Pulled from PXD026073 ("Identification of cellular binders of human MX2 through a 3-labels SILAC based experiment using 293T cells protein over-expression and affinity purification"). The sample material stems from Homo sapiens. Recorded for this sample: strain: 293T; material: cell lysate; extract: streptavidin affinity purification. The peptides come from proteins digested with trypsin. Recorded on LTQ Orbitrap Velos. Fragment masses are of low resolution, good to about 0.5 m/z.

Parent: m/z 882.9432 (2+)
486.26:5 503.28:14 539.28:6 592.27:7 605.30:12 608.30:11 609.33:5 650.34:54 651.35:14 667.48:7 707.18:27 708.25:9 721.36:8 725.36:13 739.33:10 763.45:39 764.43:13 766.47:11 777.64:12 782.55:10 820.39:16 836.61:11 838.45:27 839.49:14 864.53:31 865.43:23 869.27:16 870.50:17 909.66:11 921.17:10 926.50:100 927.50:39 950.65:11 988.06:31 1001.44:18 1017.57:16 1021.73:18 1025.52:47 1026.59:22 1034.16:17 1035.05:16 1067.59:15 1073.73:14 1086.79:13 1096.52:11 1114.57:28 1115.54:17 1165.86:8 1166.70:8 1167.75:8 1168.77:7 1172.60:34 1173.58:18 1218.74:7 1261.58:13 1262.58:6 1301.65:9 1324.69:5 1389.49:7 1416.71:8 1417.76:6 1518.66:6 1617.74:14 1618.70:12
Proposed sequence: ISFDEFVYIFQEVK isolated at M+1
P(correct): 90%
Alternative assignments: none
Modifications: none; Theoretical neutral mass: 1762.8818 Da; Organism: Homo sapiens; Precursor neutral mass: 1763.872 Da (M+1 peak)
Fragment annotation: 486.26 y(4)-NH3, 503.28 y(4), 592.27 b(5), 650.34 y(5), 721.36 b(6)-H2O, 739.33 b(6), 763.45 y(6), 764.43 y(6) 13C, 782.55 y(12)^2, 820.39 b(7)-H2O, 838.45 b(7), 839.49 b(7) 13C, 926.50 y(7), 927.50 y(7) 13C, 1001.44 b(8), 1025.52 y(8), 1026.59 y(8) 13C, 1096.52 b(9)-H2O, 1114.57 b(9), 1115.54 b(9) 13C, 1172.60 y(9), 1173.58 y(9) 13C, 1261.58 b(10), 1262.58 b(10) 13C, 1301.65 y(10), 1416.71 y(11), 1417.76 y(11) 13C, 1518.66 b(12), 1617.74 b(13), 1618.70 b(13) 13C